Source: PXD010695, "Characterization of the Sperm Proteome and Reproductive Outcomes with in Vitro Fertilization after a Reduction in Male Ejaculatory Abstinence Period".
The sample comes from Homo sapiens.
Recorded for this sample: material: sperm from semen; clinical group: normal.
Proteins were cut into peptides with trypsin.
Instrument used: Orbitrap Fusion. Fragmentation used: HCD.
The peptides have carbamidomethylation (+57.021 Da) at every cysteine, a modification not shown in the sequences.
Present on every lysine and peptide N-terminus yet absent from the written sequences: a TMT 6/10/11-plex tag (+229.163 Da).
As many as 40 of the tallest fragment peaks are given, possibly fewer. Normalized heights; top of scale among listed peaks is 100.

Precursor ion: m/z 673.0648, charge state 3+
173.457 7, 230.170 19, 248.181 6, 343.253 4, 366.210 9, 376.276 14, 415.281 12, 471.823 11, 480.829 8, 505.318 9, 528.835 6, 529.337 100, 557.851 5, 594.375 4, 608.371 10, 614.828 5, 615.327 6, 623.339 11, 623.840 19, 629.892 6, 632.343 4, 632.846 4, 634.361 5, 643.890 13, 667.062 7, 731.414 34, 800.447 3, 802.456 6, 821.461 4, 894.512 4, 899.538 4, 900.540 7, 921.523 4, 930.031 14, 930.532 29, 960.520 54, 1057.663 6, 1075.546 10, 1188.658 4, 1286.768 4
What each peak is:
y1: 376.276
y2: 505.318
y3: 634.361
y4: 731.414
y4^2: 366.210
y5: 802.456
y7: 960.520
y8: 1075.546
b1: 343.253
b3^2: 415.281
b4^2: 471.823
b5: 1057.663
b5^2: 529.337
b6^2: 557.851
b7^2: 608.371
b8: 1286.768
b8^2: 643.890
b11^2: 821.461
prec-H2O^3: 667.062
whole tag: 230.170
Top hit: LKELN[+0.9840]GTAPEEK
Chance of being right: 99%
Chemical formula: C81[13C]12H156N17[15N]3O28
Calculated monoisotopic mass: 2016.1712 Da
Protein match: Phospholipase A-2-activating protein (PLAA, Q9Y263)
Location: 555-566
Precursor neutral mass: 2016.173 Da
Order taken from the database: K2-E3